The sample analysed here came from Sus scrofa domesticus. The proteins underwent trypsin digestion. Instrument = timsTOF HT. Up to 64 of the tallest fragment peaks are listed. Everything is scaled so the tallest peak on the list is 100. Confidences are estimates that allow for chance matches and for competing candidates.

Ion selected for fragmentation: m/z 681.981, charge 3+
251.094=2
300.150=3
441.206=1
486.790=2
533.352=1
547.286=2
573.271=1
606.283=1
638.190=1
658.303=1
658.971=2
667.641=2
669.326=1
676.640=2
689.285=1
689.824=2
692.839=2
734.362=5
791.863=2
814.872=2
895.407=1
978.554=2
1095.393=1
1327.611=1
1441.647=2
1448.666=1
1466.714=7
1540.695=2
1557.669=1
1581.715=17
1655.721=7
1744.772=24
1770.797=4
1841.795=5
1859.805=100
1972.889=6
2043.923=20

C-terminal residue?
It is alanine (A).

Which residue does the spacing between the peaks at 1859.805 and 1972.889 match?
The gap equals 113.084 and corresponds to leucine or isoleucine (L/I), which has a residue mass of 113.084.

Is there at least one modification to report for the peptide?
No, none to report.

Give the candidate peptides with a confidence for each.
AIDYDEDEDGRPKVHVDA [99%]

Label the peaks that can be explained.
b3 (300.150), y4 (441.206), y10^2 (547.286), y17^3 (658.303), y12^2 (669.326), b6-H2O (689.285), y9 (978.554), y13-H2O (1448.666), y13 (1466.714), y14 (1581.715), y15 (1744.772), y16-H2O (1841.795), y16 (1859.805), y17 (1972.889), prec (2043.923)